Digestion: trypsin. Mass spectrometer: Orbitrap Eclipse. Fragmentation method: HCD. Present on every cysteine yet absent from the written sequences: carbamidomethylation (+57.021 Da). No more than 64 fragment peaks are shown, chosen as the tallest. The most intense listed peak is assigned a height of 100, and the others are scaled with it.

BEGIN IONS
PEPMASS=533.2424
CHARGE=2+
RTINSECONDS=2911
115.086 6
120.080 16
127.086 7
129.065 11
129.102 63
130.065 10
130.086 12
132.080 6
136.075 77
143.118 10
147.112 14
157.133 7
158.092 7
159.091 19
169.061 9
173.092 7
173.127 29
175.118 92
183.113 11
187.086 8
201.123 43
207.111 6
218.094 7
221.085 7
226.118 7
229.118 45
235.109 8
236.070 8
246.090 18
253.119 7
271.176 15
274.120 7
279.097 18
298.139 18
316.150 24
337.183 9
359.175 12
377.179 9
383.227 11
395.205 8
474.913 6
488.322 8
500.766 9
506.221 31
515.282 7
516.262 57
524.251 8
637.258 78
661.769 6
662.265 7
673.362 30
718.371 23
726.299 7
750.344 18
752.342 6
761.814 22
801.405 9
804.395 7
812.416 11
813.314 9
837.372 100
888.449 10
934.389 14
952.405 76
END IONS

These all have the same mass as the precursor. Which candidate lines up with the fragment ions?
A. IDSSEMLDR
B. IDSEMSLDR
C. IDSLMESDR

C, i.e. IDSLMESDR.

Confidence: highly likely, 90%
Explained peaks:
y1 +R: 175.118
y3 +SD: 377.179
y4 +E: 506.221
y5 +M: 637.258
y6 +L: 750.344
y7 +S: 837.372
y8 +D: 952.405
b2 +ID: 229.118
b3 +S: 316.150
y1-NH3: 158.092
y8-H2O: 934.389
b3-H2O: 298.139
a2: 201.123